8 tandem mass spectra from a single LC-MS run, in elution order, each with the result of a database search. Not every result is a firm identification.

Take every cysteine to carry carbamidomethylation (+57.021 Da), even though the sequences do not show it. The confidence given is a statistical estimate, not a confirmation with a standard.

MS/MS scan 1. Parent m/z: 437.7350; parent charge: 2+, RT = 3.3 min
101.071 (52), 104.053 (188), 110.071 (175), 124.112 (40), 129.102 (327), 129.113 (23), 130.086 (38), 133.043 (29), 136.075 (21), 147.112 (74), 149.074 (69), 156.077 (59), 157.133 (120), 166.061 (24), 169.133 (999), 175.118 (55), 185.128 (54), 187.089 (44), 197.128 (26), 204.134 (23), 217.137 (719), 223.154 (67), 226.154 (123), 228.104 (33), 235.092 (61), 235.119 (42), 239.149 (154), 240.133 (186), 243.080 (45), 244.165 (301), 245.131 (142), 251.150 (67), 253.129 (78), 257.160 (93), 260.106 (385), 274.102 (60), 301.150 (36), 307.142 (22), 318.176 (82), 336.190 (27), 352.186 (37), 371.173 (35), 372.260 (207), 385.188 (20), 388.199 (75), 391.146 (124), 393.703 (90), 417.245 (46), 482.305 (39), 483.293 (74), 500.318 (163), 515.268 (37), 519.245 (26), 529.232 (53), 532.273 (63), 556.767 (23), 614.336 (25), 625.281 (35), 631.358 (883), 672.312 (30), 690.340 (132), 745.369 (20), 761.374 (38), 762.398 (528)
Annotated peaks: y1 +K (147.112) | y2 +G (204.134) | y3 +N (318.176) | y4 +V (417.245) | y5 +D (532.273) | y7 +SA (690.340) | y8 +A (761.374) | b2 +LA (185.128) | y1-H2O (129.102) | y1-NH3 (130.086) | y3-NH3 (301.150) | a2 (157.133) | a3 (244.165)
Shortlist:
1) LASADVNGK, 0.90
Precursor error: -0.2 ppm
Explained intensity: 17%
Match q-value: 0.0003

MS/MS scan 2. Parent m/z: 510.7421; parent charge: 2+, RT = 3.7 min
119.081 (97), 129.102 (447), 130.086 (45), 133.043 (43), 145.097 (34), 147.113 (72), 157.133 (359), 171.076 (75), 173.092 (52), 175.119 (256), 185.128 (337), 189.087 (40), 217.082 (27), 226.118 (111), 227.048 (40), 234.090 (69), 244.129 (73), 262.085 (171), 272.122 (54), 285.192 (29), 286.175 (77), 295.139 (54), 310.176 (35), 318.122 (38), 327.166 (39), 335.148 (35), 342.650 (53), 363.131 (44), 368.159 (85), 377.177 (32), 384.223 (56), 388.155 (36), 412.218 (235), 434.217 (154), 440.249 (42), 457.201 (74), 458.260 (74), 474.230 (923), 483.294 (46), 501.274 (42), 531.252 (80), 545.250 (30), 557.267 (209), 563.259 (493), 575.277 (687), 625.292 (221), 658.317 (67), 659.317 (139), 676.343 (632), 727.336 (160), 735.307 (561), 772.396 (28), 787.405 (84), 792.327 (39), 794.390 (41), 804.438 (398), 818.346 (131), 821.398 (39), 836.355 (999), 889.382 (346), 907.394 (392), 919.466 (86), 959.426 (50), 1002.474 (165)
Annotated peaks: y1 +R (175.119) | y3 +SD (377.177) | y4 +P (474.230) | y5 +T (575.277) | y6 +C (735.307) | y6²⁺ (368.159) | y7 +T (836.355) | y8 +A (907.394) | b2 +LA (185.128) | b3 +T (286.175) | y4-NH3 (457.201) | y5-H2O (557.267) | y7-H2O (818.346) | y8-H2O (889.382) | a2 (157.133) | int AT-CO (145.097) | int AT (173.092) | int TC-CO (234.090) | int TC (262.085) | int TCT (363.131) | C(cam) immonium (133.043)
Shortlist:
1) LATCTPSDR, 0.99
Precursor error: -0.9 ppm
Explained intensity: 55%
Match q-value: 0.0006

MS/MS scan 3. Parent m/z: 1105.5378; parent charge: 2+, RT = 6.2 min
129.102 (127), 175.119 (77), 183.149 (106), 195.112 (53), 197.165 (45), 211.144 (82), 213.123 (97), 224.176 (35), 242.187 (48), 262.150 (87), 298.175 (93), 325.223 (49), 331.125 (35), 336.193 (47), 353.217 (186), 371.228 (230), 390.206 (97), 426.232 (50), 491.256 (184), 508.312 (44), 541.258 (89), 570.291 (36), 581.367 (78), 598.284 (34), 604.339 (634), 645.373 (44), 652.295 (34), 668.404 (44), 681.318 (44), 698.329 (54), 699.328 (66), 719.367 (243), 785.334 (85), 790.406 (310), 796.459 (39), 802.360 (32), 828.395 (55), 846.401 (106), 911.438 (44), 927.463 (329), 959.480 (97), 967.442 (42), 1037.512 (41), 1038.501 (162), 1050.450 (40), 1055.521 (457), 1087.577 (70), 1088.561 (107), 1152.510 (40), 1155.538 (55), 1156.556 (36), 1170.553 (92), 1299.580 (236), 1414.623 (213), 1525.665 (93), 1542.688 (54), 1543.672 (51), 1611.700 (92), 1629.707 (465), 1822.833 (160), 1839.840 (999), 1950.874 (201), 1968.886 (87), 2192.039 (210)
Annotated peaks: y1 +R (175.119) | y2 +S (262.150) | y3 +Q (390.206) | y4 +T (491.256) | y5 +L (604.339) | y6 +D (719.367) | y7 +A (790.406) | y8 +H (927.463) | y9 +Q (1055.521) | y10 +D (1170.553) | y11 +E (1299.580) | y12 +D (1414.623) | y13 +Q (1542.688) | y14 +S (1629.707) | y16 +PL (1839.840) | y17 +E (1968.886) | b2 +KL (242.187) | b3 +E (371.228) | b5 +PL (581.367) | b6 +S (668.404) | b7 +Q (796.459) | b10 +DED (1155.538) | y9-H2O (1037.512) | y9-NH3 (1038.501) | y13-NH3 (1525.665) | y14-H2O (1611.700) | y16-NH3 (1822.833) | y17-H2O (1950.874) | b2-H2O (224.176) | b3-H2O (353.217) | int PL-CO (183.149) | int PL (211.144) | int PLS (298.175) | int SQD (331.125) | int PLSQ (426.232) | int PLSQD (541.258)
Shortlist:
1) KLEPLSQDEDQHADLTQSR, 0.99
Precursor error: -0.0 ppm
Explained intensity: 78%
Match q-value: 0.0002

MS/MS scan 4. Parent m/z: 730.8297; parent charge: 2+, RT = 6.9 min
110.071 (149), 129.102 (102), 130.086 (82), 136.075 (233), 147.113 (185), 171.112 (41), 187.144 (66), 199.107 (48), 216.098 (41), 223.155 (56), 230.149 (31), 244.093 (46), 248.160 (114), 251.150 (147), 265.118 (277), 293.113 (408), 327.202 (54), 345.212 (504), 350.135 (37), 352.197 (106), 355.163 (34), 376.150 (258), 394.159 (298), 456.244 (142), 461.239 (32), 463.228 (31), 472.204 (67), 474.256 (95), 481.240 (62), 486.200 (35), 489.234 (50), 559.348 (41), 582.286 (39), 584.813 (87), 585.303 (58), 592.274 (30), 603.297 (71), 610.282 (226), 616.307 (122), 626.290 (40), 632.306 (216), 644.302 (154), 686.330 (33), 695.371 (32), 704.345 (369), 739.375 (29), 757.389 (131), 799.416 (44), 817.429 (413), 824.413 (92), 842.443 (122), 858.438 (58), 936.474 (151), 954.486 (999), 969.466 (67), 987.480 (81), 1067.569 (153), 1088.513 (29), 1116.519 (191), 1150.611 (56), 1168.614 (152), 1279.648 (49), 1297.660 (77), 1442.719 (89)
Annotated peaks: y1 +K (147.113) | y5 (632.306) | y7 +PL (842.443) | b2 +NE (244.093) | y1-H2O (129.102) | y1-NH3 (130.086) | a2 (216.098)
Shortlist:
1) NENTCPLPQEMK, 0.85
2) none of these, 0.15
Precursor error: +0.9 ppm
Explained intensity: 10%
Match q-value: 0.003

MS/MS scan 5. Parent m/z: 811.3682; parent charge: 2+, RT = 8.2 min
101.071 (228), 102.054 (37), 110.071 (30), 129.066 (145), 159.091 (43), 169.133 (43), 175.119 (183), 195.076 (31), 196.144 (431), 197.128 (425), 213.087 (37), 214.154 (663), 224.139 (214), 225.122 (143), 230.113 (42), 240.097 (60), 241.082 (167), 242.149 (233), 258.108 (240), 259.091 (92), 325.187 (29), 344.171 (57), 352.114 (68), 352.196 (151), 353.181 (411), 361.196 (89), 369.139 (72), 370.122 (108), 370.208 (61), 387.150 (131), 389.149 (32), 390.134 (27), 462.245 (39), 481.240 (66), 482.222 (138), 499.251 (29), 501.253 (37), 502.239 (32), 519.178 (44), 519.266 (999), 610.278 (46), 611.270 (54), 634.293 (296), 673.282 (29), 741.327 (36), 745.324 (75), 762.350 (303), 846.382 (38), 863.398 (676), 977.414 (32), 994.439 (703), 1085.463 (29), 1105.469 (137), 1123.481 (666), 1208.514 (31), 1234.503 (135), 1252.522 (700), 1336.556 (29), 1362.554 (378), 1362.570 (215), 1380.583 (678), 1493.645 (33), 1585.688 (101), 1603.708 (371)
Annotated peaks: y1 +R (175.119) | y2 +W (361.196) | y3 +T (462.245) | y4 +G (519.266) | y5 +D (634.293) | y6 +Q (762.350) | y7 +T (863.398) | y8 +M (994.439) | y9 +E (1123.481) | y10 +E (1252.522) | y11 +Q (1380.583) | b2 +QI (242.149) | b3 +Q (370.208) | b4 +E (499.251) | y2-NH3 (344.171) | y4-H2O (501.253) | y4-NH3 (502.239) | y6-NH3 (745.324) | y8-NH3 (977.414) | y9-H2O (1105.469) | y10-H2O (1234.503) | y11-H2O (1362.570) | b2-H2O (224.139) | b2-NH3 (225.122) | b3-H2O (352.196) | b3-NH3 (353.181) | b4-H2O (481.240) | b4-NH3 (482.222) | b5-H2O (610.278) | b5-NH3 (611.270) | b6-H2O (741.327) | b9-H2O (1085.463) | a1 (101.071) | a2 (214.154) | int TQ (230.113) | int QE-H2O (240.097) | int EE-H2O (241.082) | int QE (258.108) | int EE (259.091) | int QEE-H2O (369.139) | int QEE (387.150) | int EEM (390.134) | E immonium (102.054) | W immonium (159.091)
Shortlist:
1) QIQEEMTQDGTWR, 0.99
Precursor error: +1.0 ppm
Explained intensity: 80%
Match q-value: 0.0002

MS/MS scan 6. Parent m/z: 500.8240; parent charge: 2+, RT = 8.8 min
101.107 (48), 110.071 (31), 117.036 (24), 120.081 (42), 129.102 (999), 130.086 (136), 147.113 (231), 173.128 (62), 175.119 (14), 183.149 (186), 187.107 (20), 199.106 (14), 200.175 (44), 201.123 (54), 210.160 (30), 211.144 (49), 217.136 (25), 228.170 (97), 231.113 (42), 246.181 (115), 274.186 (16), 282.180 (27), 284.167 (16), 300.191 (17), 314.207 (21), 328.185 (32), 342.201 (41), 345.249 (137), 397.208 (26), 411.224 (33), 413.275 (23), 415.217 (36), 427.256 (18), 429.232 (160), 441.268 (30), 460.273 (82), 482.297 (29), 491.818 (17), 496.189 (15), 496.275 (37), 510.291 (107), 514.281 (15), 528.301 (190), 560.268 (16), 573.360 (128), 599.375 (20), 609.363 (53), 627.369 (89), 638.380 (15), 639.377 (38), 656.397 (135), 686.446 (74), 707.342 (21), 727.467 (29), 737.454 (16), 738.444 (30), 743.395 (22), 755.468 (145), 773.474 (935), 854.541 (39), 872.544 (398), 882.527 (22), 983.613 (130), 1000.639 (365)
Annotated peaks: y1 +K (147.113) | y2 +V (246.181) | y3 +V (345.249) | y8 (872.544) | b6 (656.397) | b7 +V (755.468) | b8 +V (854.541) | y1-H2O (129.102) | y1-NH3 (130.086) | y2-H2O (228.170) | b6-H2O (638.380) | b6-NH3 (639.377) | b7-H2O (737.454) | b7-NH3 (738.444) | a1 (101.107) | a7 (727.467) | precursor-H2O²⁺ (491.818) | precursor (1000.639) | int TAEL (415.217) | int AELL (427.256)
Shortlist:
1) KTAELLVVK, 0.95
Precursor error: +0.6 ppm
Explained intensity: 50%
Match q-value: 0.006

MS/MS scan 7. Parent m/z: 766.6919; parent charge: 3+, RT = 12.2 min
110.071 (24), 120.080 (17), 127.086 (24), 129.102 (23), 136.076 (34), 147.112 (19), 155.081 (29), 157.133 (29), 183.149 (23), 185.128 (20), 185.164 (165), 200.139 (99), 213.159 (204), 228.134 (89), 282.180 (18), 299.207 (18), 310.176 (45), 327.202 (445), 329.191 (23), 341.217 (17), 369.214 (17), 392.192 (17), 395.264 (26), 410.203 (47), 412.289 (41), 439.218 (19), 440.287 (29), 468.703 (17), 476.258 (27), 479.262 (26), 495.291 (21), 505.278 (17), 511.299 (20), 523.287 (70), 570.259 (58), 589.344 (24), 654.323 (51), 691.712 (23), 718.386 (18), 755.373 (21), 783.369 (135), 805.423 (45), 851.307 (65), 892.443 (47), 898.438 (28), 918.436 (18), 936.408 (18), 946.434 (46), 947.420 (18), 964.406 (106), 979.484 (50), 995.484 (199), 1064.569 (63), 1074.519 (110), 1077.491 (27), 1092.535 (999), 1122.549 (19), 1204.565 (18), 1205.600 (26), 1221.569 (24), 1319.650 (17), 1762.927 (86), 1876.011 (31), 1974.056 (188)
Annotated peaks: y3 +GPR (329.191) | y4 +F (476.258) | y5 +L (589.344) | y6 +E (718.386) | y7 +S (805.423) | y8 +S (892.443) | y9 +S (979.484) | y11 +QN (1221.569) | b6 (851.307) | b7 +I (964.406) | b8 +L (1077.491) | y11-NH3 (1204.565) | H immonium (110.071) | F immonium (120.080) | Y immonium (136.076)
Shortlist:
1) YCEHFNILQNSSSELFGPR, 0.90
Precursor error: +0.2 ppm
Explained intensity: 13%
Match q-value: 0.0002

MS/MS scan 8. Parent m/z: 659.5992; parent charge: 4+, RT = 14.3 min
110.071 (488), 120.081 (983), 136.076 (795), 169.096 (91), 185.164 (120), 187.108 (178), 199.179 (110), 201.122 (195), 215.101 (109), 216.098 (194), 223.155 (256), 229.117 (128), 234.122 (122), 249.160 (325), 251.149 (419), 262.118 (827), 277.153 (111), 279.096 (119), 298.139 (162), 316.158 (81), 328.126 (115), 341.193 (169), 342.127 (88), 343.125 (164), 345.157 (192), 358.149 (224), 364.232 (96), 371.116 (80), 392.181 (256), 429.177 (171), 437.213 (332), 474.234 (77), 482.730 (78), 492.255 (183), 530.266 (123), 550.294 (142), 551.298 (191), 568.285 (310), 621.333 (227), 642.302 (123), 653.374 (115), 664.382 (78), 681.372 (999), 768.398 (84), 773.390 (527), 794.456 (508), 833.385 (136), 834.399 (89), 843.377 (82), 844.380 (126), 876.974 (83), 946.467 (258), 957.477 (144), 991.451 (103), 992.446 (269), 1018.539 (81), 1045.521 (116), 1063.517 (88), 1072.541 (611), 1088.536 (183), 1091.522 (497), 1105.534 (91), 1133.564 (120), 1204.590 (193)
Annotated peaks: y3 +HGK (341.193) | y7 (773.390) | y10 +DSL (1088.536) | b2 +YL (277.153) | b7 (768.398) | y2-NH3 (187.108) | y16-H2O²⁺ (876.974) | b10-H2O (1091.522) | b11-H2O (1204.590) | a2 (249.160) | int PDE (342.127) | int PSHAV (492.255) | H immonium (110.071) | F immonium (120.081) | Y immonium (136.076)
Shortlist:
1) YLPSHAVPDELVLIDSLPFTSHGK, 0.60
2) none of these, 0.40

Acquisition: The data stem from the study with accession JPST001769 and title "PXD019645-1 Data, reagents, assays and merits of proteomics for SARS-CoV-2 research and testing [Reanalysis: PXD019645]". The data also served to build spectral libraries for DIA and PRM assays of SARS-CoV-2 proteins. The protease here was trypsin. The instrument was Orbitrap Fusion Lumos.